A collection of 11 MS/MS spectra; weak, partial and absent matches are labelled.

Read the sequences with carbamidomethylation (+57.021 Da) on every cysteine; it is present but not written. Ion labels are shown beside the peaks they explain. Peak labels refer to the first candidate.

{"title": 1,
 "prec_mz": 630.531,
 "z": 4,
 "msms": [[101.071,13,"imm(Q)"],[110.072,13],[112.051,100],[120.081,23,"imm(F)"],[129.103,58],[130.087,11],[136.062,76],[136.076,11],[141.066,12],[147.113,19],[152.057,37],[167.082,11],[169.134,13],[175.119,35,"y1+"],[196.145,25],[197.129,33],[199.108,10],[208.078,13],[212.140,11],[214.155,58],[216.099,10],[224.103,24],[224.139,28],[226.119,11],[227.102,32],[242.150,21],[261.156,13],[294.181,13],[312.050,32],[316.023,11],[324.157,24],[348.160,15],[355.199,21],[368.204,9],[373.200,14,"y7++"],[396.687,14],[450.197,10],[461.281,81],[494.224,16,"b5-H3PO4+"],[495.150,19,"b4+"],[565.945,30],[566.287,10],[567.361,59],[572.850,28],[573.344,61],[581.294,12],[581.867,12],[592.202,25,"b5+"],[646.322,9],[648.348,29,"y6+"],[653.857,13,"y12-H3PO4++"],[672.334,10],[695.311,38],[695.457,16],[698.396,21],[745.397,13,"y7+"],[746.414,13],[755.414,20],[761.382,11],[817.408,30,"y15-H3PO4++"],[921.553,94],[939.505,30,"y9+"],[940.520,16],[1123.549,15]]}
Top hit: TS[Phospho]PEPPVPDDQRT[Phospho]PPPPTFAGR
Confidence: 0.80
Could also be: T[Phospho]SPEPPVPDDQRT[Phospho]PPPPTFAGR, probability 0.10
The peaks do not settle the modification site.
Protein: G/U mismatch-specific DNA glycosylase (NCU02098, Q7SDB2); Species: Neurospora crassa

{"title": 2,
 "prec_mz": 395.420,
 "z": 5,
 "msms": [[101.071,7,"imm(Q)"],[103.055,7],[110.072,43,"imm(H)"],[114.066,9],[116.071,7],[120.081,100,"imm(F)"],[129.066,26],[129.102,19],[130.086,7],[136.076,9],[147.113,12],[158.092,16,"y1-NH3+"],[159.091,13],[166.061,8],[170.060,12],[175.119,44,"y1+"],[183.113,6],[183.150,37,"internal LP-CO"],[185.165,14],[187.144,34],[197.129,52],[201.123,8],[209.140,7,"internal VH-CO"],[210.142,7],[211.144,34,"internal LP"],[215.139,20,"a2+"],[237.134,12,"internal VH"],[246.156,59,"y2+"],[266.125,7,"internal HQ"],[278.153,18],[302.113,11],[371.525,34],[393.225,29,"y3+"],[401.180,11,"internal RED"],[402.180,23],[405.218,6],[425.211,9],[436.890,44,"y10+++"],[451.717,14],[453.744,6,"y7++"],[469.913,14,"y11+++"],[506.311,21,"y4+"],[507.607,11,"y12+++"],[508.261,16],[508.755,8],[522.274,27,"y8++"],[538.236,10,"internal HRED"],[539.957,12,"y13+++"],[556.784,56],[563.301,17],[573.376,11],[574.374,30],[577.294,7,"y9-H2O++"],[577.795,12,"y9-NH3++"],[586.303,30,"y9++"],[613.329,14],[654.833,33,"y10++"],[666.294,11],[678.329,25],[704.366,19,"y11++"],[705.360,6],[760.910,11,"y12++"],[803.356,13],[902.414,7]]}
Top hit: EILPLVHQHREDLFAR
Confidence: 0.99
PTMs: none; Formula: C89H141N27O24; Intensity explained: 54%; Protein: Acetyl-CoA carboxylase (NCU08535, Q7SBL5); Species: Neurospora crassa

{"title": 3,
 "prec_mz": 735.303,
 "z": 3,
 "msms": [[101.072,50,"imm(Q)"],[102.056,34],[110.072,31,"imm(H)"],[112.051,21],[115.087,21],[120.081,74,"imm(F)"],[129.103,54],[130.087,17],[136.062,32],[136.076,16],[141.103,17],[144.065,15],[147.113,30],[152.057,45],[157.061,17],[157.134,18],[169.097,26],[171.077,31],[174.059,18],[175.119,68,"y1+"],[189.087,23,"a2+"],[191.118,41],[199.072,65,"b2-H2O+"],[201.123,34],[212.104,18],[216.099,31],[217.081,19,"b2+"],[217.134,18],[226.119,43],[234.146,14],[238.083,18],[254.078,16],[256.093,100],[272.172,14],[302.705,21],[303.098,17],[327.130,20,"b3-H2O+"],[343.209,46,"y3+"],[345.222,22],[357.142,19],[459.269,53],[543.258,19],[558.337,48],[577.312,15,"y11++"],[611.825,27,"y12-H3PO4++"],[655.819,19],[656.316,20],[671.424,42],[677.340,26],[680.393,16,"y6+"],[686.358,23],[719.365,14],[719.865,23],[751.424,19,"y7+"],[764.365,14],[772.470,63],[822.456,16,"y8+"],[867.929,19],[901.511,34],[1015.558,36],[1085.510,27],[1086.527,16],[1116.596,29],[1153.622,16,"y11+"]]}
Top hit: DTQSSS[Phospho]PTS[Phospho]PSFAASHLPAR
Confidence: 0.30
Could also be: DTQSS[Phospho]S[Phospho]PTSPSFAASHLPAR, probability 0.15; DTQSS[Phospho]SPTS[Phospho]PSFAASHLPAR, probability 0.15; DTQS[Phospho]SS[Phospho]PTSPSFAASHLPAR, probability 0.10; none of these, probability 0.30
The peaks do not settle the modification site.

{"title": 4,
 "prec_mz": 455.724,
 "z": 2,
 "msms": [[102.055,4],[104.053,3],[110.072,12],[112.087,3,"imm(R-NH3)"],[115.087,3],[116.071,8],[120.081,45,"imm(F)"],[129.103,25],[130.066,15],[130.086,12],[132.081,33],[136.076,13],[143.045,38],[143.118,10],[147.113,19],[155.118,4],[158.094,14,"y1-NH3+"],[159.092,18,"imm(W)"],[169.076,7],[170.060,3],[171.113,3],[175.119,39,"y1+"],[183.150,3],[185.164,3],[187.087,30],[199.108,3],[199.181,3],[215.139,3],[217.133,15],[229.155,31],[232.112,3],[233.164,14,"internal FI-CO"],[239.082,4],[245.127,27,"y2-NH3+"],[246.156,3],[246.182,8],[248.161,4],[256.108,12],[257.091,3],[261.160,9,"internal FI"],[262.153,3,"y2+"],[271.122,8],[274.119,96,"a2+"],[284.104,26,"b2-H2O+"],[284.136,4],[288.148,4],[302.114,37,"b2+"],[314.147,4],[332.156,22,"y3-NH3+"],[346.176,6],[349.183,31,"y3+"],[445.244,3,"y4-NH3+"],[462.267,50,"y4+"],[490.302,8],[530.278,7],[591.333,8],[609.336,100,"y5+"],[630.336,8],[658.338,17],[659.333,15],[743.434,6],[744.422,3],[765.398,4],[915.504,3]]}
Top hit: DWFISSR
Confidence: 0.99
PTMs: none; Formula: C42H59N11O12; Intensity explained: 55%; Protein: Casein kinase II subunit beta-2 (ckb-2, Q8TG11); Species: Neurospora crassa

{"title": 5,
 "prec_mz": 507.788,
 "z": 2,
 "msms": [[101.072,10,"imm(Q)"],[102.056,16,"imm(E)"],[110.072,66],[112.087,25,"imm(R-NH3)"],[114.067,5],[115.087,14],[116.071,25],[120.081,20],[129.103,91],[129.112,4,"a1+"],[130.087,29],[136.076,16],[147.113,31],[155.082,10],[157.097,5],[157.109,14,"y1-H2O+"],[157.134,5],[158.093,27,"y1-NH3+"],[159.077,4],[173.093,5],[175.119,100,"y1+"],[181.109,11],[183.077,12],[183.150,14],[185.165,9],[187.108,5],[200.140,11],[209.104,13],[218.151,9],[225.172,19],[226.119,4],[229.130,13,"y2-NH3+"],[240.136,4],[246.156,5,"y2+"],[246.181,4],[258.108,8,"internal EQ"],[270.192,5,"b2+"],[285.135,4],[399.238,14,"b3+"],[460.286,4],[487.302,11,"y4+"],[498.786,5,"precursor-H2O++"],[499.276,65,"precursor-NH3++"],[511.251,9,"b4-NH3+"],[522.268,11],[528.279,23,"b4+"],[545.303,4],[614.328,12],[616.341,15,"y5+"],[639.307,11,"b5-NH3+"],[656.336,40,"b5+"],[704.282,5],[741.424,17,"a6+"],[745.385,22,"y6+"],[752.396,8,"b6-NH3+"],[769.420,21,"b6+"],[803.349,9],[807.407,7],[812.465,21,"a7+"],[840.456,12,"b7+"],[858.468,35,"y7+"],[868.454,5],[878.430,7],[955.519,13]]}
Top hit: RLEEQLAR
Confidence: 0.99
PTMs: none; Formula: C42H75N15O14; Intensity explained: 52%; Protein: tRNA ligase (NCU04410, Q7RZ64); Species: Neurospora crassa

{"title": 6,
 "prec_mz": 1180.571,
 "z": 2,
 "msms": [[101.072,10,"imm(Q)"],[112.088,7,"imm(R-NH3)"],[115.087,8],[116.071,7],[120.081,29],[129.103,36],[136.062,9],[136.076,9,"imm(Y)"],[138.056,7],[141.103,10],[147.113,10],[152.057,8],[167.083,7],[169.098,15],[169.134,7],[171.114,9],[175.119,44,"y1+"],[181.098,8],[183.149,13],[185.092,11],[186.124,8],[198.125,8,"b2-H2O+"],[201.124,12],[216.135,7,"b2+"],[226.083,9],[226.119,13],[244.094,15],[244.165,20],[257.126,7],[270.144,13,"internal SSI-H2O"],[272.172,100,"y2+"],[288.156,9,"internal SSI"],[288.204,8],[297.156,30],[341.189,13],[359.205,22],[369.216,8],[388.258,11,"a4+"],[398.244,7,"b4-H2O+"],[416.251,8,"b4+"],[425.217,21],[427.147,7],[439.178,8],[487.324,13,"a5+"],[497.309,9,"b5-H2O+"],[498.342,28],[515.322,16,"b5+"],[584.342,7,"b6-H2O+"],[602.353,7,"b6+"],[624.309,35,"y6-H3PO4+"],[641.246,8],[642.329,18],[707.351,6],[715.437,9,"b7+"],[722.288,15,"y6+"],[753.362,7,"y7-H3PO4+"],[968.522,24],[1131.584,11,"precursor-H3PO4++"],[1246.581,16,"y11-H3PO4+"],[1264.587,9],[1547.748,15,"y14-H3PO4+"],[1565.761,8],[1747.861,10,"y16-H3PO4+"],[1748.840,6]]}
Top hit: KSSIVSITTVTQTYEPADS[Phospho]PR
Confidence: 0.98
PTMs: phosphorylation on S19; Formula: C98H163N26O39P; Intensity explained: 45%; Protein: Orotidine 5'-phosphate decarboxylase (pyr-4, P05035); Species: Neurospora crassa

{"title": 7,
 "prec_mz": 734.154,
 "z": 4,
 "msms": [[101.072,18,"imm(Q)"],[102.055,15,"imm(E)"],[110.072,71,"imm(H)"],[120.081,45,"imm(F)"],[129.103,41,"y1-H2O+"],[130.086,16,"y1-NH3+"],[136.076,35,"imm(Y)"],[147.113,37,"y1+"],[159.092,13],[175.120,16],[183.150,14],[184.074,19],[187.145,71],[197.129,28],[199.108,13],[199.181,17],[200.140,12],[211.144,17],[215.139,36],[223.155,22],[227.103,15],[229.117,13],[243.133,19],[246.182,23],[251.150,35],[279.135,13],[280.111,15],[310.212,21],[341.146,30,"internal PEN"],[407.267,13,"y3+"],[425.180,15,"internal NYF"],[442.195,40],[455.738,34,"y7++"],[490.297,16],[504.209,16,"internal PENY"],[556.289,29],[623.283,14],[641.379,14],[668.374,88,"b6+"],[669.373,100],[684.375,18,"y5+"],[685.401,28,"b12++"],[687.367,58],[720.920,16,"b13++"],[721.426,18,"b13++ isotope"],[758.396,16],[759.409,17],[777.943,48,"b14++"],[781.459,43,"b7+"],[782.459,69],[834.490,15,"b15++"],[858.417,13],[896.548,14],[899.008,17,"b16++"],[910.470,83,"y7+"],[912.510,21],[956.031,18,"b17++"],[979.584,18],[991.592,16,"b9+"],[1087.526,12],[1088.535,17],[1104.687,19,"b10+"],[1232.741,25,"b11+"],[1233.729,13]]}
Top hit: VLRPSDIPLIQHANIENLPENYFLK
Confidence: 0.99
PTMs: none; Formula: C135H213N35O38; Intensity explained: 48%; Protein: N-acetyltransferase complex ARD1 subunit (NCU08944, V5IM13); Species: Neurospora crassa

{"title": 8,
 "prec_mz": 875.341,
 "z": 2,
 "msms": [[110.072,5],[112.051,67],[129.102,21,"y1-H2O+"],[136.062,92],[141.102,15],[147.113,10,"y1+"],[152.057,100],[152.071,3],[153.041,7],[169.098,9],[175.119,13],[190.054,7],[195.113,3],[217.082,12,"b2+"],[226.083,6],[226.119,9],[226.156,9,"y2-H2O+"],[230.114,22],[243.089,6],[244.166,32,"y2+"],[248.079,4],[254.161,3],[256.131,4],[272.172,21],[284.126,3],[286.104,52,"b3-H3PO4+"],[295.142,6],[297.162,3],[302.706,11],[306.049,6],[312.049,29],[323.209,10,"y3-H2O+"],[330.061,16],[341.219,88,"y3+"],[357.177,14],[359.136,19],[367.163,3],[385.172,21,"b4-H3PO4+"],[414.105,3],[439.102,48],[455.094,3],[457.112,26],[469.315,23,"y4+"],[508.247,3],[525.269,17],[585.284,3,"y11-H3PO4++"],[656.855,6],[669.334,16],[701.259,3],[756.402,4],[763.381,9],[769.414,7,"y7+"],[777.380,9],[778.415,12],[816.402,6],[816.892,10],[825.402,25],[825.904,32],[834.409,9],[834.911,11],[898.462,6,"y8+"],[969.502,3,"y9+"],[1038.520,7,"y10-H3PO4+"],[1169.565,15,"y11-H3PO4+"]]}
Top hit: TDS[Phospho]VMS[Phospho]AENADKPPK
Confidence: 0.95
PTMs: phosphorylation on S3 and phosphorylation on S6; Formula: C65H110N18O32P2S; Intensity explained: 30%; Protein: Uncharacterized protein (NCU07003, Q7SAE8); Species: Neurospora crassa

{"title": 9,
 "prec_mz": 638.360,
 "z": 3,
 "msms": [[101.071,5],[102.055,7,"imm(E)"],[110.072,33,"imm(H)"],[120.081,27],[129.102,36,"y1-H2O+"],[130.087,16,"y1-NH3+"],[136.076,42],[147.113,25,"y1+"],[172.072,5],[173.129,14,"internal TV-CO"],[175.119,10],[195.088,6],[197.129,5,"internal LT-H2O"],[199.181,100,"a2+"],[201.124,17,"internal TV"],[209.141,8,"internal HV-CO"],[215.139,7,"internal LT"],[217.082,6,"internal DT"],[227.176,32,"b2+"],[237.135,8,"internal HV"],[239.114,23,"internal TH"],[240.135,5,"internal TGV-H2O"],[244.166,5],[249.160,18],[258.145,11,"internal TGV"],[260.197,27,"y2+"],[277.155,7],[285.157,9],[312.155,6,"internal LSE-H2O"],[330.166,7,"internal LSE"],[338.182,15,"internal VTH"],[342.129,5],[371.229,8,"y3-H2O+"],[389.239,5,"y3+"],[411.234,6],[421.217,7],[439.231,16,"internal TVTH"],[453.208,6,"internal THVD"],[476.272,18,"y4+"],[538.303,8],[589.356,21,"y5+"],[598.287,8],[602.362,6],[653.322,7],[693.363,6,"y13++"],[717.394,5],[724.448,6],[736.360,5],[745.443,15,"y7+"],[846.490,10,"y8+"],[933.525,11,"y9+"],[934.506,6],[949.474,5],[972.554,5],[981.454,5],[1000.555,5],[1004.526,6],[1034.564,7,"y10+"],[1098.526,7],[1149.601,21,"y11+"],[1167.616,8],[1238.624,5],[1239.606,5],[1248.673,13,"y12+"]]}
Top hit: LLTVTHVDTSTGVLSELK
Confidence: 0.99
PTMs: none; Formula: C84H145N21O29; Intensity explained: 69%; Protein: alanine--glyoxylate transaminase (NCU01821, Q7RWC1); Species: Neurospora crassa

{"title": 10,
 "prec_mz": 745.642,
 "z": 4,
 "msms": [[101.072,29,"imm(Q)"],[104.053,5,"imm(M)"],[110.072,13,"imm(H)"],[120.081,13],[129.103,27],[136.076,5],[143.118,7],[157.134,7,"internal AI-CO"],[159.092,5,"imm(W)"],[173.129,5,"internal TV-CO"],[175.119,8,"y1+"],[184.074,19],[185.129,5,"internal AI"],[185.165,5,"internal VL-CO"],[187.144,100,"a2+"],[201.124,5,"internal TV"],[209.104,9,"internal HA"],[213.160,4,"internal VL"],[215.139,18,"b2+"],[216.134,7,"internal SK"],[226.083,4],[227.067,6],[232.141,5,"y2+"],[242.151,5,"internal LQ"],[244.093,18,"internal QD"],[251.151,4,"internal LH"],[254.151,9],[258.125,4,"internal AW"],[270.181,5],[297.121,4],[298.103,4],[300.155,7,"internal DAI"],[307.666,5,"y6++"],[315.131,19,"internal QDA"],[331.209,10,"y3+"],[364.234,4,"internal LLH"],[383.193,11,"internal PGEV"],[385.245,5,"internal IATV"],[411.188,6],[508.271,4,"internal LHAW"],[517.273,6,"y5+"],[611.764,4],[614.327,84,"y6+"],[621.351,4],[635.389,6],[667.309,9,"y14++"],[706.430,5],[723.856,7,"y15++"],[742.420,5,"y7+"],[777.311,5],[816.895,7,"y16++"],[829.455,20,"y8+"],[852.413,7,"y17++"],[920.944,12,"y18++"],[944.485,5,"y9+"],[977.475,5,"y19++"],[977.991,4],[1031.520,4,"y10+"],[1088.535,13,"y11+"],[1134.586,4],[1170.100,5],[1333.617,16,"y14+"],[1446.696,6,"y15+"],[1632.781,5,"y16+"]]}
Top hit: TLQDAIATVLLHAWLGGMGSDSKPGEVGR
Confidence: 0.99
PTMs: none; Formula: C130H211N37O41S; Intensity explained: 79%; Protein: Recombination hotspot-binding protein (tsn, Q1K6Z0); Species: Neurospora crassa

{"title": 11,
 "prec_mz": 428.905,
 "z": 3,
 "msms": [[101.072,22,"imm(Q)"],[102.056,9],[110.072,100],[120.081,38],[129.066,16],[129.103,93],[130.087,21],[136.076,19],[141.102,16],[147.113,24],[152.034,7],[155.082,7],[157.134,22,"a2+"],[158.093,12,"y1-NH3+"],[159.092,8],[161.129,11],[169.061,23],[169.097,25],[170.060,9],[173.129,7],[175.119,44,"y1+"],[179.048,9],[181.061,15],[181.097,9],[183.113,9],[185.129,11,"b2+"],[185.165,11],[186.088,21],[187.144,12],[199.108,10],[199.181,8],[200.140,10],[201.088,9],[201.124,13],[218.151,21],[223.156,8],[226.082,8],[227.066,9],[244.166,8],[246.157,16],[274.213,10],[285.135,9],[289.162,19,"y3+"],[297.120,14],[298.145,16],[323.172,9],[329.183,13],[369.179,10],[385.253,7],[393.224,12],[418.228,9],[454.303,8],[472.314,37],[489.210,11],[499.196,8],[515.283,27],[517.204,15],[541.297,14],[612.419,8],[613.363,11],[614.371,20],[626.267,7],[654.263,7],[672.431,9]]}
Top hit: ALQVTLNQQGGR
Confidence: 0.40
Could also be: QKSAQRPSTGPK, probability 0.10; none of these, probability 0.50
Another sequence also explains some of the peaks.

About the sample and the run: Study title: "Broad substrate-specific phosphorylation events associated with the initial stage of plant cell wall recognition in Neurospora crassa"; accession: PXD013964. Sample from Neurospora crassa. Digestion of the proteins employed trypsin. The data come from Q Exactive.